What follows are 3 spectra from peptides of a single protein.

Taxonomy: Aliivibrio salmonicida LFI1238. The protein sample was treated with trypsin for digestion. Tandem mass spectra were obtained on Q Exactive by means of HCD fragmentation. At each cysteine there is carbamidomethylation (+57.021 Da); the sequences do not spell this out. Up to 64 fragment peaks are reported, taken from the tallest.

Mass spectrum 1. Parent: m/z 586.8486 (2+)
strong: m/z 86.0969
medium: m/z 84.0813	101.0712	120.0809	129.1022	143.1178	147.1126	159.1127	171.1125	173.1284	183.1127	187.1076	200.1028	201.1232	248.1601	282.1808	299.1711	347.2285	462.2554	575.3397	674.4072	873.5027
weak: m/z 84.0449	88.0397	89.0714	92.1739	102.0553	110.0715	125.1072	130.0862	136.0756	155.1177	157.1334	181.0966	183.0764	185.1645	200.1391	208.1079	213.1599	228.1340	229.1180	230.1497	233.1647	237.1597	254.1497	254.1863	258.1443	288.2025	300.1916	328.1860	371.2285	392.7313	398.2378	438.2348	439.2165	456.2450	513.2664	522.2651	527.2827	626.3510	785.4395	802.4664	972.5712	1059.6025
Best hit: LSVAQVIDVTK
Probability: 99%
Explained peaks: 86.0969 [imm L/I] | 201.1232 [b2] | 282.1808 [b3-H2O] | 173.1284 [a2] | 129.1022 [y1-H2O] | 200.1028 [int AQ] | 248.1601 [y2] | 873.5027 [y8] | 575.3397 [y5] | 159.1127 [int SV-CO] | 462.2554 [y4] | 674.4072 [y6] | 299.1711 [int VAQ] | 147.1126 [y1] | 84.0813 [imm K-NH3] | 183.1127 [b2-H2O] | 187.1076 [int SV] | 101.0712 [imm Q] | 171.1125 [int VA] | 347.2285 [y3] | 143.1178 [int VA-CO] | 130.0862 [y1-NH3] | 802.4664 [y7] | 300.1916 [b3] | 328.1860 [int VID] | 84.0449 [imm Q-NH3] | 785.4395 [y7-NH3] | 392.7313 [y7-H2O^2+] | 258.1443 [int SVA] | 371.2285 [b4] | 228.1340 [int QV] | 185.1645 [int VI-CO] | 972.5712 [y9] | 229.1180 [int ID] | 200.1391 [int QV-CO] | 230.1497 [y2-H2O] | 456.2450 [int QVID] | 213.1599 [int VI] | 1059.6025 [y10] | 88.0397 [imm D] | 398.2378 [int VAQV]

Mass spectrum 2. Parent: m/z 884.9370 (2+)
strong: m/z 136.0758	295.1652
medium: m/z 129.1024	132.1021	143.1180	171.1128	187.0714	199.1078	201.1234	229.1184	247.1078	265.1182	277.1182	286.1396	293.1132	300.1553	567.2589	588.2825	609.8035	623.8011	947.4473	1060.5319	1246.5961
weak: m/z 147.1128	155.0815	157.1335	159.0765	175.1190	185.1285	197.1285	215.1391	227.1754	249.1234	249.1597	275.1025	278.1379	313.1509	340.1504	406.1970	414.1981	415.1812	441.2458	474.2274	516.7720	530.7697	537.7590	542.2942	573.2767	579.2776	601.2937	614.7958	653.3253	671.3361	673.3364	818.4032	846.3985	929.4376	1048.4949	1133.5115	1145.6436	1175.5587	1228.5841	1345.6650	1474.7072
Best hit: TPGGTKEFEIDAVEYI
Probability: 99%
Explained peaks: 136.0758 [imm Y] | 295.1652 [y2] | 623.8011 [b12^2+] | 588.2825 [b11^2+] | 265.1182 [int EY-CO] | 132.1021 [y1] | 229.1184 [int ID] | 171.1128 [a2] | 1246.5961 [b12] | 947.4473 [b9] | 293.1132 [int EY] | 300.1553 [int IDA] | 199.1078 [b2] | 187.0714 [int DA] | 1060.5319 [b10] | 286.1396 [int DAV] | 277.1182 [int EF] | 201.1234 [int ID-CO] | 614.7958 [b12-H2O^2+] | 1175.5587 [b11] | 275.1025 [int EY-H2O] | 1345.6650 [b13] | 818.4032 [b8] | 579.2776 [b11-H2O^2+] | 671.3361 [b7] | 474.2274 [b9^2+] | 530.7697 [b10^2+] | 313.1509 [b4] | 1474.7072 [b14] | 415.1812 [int DAVE] | 653.3253 [b7-H2O] | 159.0765 [int GT] | 542.2942 [b6] | 406.1970 [y3-H2O] | 673.3364 [b13^2+] | 414.1981 [b5] | 249.1234 [int EF-CO] | 929.4376 [b9-H2O] | 441.2458 [int PGGTK] | 1228.5841 [b12-H2O] | 155.0815 [int PG]

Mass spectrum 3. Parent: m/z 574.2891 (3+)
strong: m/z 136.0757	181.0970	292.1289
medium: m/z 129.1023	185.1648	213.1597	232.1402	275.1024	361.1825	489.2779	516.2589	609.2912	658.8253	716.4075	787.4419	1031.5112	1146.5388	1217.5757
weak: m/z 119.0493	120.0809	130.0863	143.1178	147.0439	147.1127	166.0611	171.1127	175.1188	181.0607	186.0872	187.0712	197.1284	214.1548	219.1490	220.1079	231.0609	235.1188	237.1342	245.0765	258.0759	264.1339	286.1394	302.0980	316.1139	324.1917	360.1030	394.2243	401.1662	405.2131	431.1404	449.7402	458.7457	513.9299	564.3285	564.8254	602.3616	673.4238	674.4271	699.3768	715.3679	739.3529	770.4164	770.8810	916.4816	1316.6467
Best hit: YQIVADDEANIKEGR
Probability: 99%
Explained peaks: 136.0757 [imm Y] | 292.1289 [b2] | 181.0970 [y3^2+] | 609.2912 [y11^2+] | 185.1648 [int IV-CO] | 1217.5757 [y11] | 489.2779 [y4] | 232.1402 [y2] | 275.1024 [b2-NH3] | 658.8253 [y12^2+] | 787.4419 [y7] | 213.1597 [int IV] | 716.4075 [y6] | 361.1825 [y3] | 1146.5388 [y10] | 516.2589 [y9^2+] | 1031.5112 [y9] | 602.3616 [y5] | 916.4816 [y8] | 175.1188 [y1] | 405.2131 [b3] | 302.0980 [int ADD] | 715.3679 [y13^2+] | 143.1178 [int VA-CO] | 171.1127 [int VA] | 458.7457 [y8^2+] | 245.0765 [int DE] | 394.2243 [y7^2+] | 431.1404 [int ADDE] | 699.3768 [y6-NH3] | 286.1394 [int VAD] | 360.1030 [int DDE] | 264.1339 [a2] | 187.0712 [int AD] | 770.4164 [y7-NH3] | 231.0609 [int DD] | 186.0872 [int AN] | 316.1139 [int DEA] | 770.8810 [y14-NH3^2+] | 449.7402 [y8-H2O^2+] | 401.1662 [int VADD] | 1316.6467 [y12]

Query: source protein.
Transcription elongation factor GreA (greA, B6END3).

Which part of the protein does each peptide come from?
LSVAQVIDVTK (68-78), YQIVADDEANIKEGR (104-118), TPGGTKEFEIDAVEYI (142-157).

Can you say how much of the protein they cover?
Coverage 27% (42/157 residues).